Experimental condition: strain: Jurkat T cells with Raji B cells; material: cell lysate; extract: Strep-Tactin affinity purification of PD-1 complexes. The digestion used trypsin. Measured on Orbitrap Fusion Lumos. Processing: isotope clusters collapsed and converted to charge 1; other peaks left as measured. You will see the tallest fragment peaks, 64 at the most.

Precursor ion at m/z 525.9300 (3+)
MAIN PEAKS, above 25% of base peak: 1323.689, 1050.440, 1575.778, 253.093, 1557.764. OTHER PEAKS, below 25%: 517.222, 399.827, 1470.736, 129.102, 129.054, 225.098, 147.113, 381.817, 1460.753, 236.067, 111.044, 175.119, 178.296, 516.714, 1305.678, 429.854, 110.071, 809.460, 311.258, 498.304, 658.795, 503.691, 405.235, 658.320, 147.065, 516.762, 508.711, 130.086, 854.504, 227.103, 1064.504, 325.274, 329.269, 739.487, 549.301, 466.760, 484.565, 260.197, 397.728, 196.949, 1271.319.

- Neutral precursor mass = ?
  1574.768 Da, i.e. (m/z − 1.00728) × 3.

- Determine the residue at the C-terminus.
  That is lysine (K).

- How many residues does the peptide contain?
  13 residues long.

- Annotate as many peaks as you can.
  y1 147.11, y2 260.20, y4 498.30, y6 739.49, y7 854.50, y9^2 549.30, y11 1323.69, y12 1460.75, b2 253.09, b11^2 658.80, y1-H2O 129.10, y1-NH3 130.09, y11-H2O 1305.68, a2 225.10, p 1575.78, int. PE 227.10, imm(H) 110.07

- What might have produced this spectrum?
  1. DHPEDQDKLTHLK - confident